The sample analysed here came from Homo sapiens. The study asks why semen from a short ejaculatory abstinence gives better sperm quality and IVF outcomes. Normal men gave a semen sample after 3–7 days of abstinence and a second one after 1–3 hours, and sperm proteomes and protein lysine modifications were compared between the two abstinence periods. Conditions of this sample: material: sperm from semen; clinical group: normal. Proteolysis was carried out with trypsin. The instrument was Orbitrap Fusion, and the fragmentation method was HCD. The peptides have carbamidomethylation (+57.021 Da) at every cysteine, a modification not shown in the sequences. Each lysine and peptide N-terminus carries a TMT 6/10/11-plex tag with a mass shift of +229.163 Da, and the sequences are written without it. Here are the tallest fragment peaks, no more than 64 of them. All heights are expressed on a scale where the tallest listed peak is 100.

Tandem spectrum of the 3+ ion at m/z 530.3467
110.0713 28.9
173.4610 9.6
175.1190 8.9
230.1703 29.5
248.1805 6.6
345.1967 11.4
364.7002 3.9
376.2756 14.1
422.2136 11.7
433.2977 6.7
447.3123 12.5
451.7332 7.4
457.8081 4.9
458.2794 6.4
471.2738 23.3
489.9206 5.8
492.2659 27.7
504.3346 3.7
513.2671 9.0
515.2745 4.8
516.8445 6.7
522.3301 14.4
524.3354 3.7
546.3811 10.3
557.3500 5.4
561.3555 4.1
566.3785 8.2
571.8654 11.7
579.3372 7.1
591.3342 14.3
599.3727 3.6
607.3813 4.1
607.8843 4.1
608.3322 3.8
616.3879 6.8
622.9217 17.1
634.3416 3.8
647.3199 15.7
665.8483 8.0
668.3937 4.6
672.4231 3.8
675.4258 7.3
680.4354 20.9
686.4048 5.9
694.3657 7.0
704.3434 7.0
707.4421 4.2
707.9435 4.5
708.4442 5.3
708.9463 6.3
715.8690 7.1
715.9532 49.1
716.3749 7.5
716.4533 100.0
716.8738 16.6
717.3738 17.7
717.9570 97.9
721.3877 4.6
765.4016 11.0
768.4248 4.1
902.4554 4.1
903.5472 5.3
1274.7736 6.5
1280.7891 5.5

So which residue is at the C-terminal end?
The residue is lysine (K).

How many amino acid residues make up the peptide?
Residues: 8.

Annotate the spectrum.
  230.1703 cleaved tag
  622.9217 y7++
  522.3301 b5++
  376.2756 y1
  447.3123 y2
  571.8654 b6++
  345.1967 b1
  546.3811 y3
  566.3785 y6++
  675.4258 y4
  516.8445 y5++
  458.2794 b2
  557.3500 b3
  457.8081 b4++
  607.3813 b7++
  607.8843 b7++ isotope

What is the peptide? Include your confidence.
DIVKEVAK
P(correct): 99%

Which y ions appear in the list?
y1, y2, y3, y4, y5, y6 and y7.

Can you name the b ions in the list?
b1, b2, b3, b4, b5, b6 and b7.

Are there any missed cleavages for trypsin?
Number missed: 1, directly after K4.